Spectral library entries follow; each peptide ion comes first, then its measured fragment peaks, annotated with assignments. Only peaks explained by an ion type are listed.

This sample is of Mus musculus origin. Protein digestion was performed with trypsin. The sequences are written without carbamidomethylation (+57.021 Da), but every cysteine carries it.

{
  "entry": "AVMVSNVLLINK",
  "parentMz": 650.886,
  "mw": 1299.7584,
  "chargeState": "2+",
  "mz": [104.053,129.102,143.118,147.113,171.113,187.106,199.181,202.082,203.121,227.177,228.134,231.116,244.129,261.156,301.149,302.152,327.204,374.238,400.220,414.237,440.285,487.323,600.411,699.477,813.513,900.550,999.621,1130.657],
  "relInt": [469,182,1000,158,880,52,49,83,516,113,54,224,50,315,189,514,94,197,81,133,58,189,270,127,140,913,329,322],
  "ion": ["imm. M","y1-H2O","a2","y1","b2","internal-VS","internal-LL-CO","internal-SN","internal-VM-CO","internal-LL","internal-IN","internal-VM","y2-NH3","y2","internal-VSN","b3","internal-NVL","y3","internal-VSNV","internal-SNVL","internal-NVLL","y4","y5","y6","y7","y8","y9","y10"]
}
Match probability: 0.99

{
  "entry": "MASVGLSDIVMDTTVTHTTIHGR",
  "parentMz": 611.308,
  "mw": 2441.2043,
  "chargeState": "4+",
  "mz": [104.053,159.113,173.129,175.091,187.109,201.125,203.086,232.140,244.130,272.107,290.119,348.125,369.202,371.176,373.173,446.208,461.749,541.279,559.288,561.806,583.335,660.839,669.845,684.382,726.361,726.854,735.363,761.352,784.898,821.432,841.445,874.425,922.489,942.456,1021.540,1122.587,1568.772],
  "relInt": [223,154,215,156,83,110,177,112,100,114,88,72,134,99,101,109,136,87,114,81,92,119,650,167,71,92,1000,408,465,187,89,77,312,155,78,79,78],
  "ion": ["imm. M","internal-SV-CO","internal-LS-CO","a2","internal-SV","internal-LS","b2","y2","internal-SVG","b3-H2O","b3","internal-MDT","y3","b4-H2O","internal-GLSD","b5","y8++","b6-H2O","b6","y10++","y5","y12-H2O++","y12++","y6","y13-H2O++","y13-NH3++","y13++","b8","y14++","y7","y15++","b9","y8","y17++","y9","y10","y14"]
}
Match probability: 0.99

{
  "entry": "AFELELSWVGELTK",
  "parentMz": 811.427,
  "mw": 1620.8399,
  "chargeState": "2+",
  "mz": [120.081,191.117,219.111,248.161,286.140,348.155,547.304,590.284,919.483,1032.560,1161.597,1274.677],
  "relInt": [677,589,1000,207,585,723,479,224,585,611,699,270],
  "ion": ["imm. F","a2","b2","y2","internal-VGE","b3","y5","b5","y8","y9","y10","y11"]
}
Match probability: 0.99